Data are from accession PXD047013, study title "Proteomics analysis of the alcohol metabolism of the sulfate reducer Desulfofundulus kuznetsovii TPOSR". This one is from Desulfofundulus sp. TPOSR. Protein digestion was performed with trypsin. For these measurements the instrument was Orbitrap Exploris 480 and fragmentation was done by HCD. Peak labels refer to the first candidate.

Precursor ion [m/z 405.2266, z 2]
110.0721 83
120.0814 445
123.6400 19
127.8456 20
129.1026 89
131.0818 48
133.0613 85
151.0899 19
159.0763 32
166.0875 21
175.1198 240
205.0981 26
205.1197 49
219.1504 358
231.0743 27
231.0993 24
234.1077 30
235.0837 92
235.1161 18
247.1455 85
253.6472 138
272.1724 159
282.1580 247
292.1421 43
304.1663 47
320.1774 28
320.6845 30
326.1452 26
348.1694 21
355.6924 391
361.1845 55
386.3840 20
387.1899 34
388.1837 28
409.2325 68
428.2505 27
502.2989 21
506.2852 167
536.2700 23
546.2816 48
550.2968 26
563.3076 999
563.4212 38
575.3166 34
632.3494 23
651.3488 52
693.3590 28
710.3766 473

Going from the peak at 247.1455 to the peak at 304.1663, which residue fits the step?
Difference 57.0208, in line with glycine (G) (residue mass 57.0215).

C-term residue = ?
Arginine (R).

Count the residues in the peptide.
Length: 7 residues.

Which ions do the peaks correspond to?
110.0721 = imm(H), 120.0814 = imm(F), 175.1198 = y1, 205.0981 = internal FG, 219.1504 = a2, 247.1455 = b2, 253.6472 = y4 2+, 272.1724 = y2, 282.1580 = y5 2+, 292.1421 = internal GPH, 304.1663 = b3, 355.6924 = y6 2+, 409.2325 = y3, 506.2852 = y4, 546.2816 = y5-NH3, 563.3076 = y5, 710.3766 = y6

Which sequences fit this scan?
VFGPHPR, 99%

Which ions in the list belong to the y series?
y1, y2, y3, y4, y5 and y6.

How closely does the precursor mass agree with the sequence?
Calculation gives m/z 405.2245, hence an error of +5.2 ppm.